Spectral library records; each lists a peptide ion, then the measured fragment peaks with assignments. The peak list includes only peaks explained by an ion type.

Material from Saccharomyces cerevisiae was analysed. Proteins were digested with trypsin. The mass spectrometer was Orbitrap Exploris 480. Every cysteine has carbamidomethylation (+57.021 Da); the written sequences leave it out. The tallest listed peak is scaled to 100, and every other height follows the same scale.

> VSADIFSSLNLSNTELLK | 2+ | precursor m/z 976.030
1465.802[70%] y13
1318.726[72%] y12
1232.686[48%] y11 M+1
1231.686[42%] y11
1144.647[23%] y10
1032.575[48%] y9 M+1
1031.576[46%] y9
1014.557[12%] y9-NH3
804.450[65%] y7
717.415[20%] y6
603.371[19%] y5
502.320[20%] y4
486.257[18%] b5
458.260[32%] a5
387.190[41%] int. SADI
376.185[12%] int. DIF
373.281[16%] y3
373.172[100%] b4
355.163[12%] b4-H2O
300.155[20%] int. ADI
274.103[77%] int. SAD
261.159[20%] int. IF
260.194[19%] y2
240.135[20%] b3-H2O
233.163[13%] int. IF-CO
229.118[13%] int. DI
201.124[21%] int. SL
187.108[37%] b2
169.097[25%] b2-H2O
159.113[17%] a2
159.077[18%] int. SA
147.113[21%] y1
129.102[18%] y1-H2O
120.081[15%] Imm-F
Chance of being right: 0.90